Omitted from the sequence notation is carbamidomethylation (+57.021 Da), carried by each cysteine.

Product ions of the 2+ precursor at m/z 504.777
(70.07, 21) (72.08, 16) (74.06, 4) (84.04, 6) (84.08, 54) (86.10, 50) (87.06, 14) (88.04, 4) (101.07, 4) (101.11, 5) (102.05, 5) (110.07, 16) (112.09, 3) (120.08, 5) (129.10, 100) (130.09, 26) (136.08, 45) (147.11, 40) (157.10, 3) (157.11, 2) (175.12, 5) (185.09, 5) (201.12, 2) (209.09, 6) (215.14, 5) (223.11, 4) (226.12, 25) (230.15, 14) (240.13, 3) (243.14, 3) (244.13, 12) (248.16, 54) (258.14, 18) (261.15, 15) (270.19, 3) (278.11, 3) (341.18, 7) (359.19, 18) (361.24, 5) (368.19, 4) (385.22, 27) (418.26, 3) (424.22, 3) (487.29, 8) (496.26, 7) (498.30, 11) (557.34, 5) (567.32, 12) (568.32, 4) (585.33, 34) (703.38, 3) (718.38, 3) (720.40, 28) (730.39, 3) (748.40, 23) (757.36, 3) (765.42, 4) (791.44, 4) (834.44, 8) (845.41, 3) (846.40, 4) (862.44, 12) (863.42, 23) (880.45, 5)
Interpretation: RLDISYNK, 99%
Mods: none; Calculated monoisotopic mass: 1007.5400 Da; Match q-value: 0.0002; Measured neutral mass: 1007.539 Da
Fragment matches: {"147.11": "y1", "261.15": "y2", "424.22": "y3", "270.19": "b2", "385.22": "b3", "498.30": "b4", "585.33": "b5", "748.40": "b6", "862.44": "b7", "129.10": "y1-H2O", "130.09": "y1-NH3", "243.14": "y2-H2O", "244.13": "y2-NH3", "834.44": "y7-H2O", "368.19": "b3-NH3", "567.32": "b5-H2O", "730.39": "b6-H2O", "845.41": "b7-NH3", "557.34": "a5", "720.40": "a6", "496.26": "prec-NH3++", "84.08": "Imm-K-NH3", "86.10": "Imm-L/I", "87.06": "Imm-N", "88.04": "Imm-D", "101.11": "Imm-K", "112.09": "Imm-R-NH3", "136.08": "Imm-Y"}

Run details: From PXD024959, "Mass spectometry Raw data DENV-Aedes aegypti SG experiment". Species listed for the study: Aedes aegypti and Dengue virus. Proteins were proteolysed with trypsin.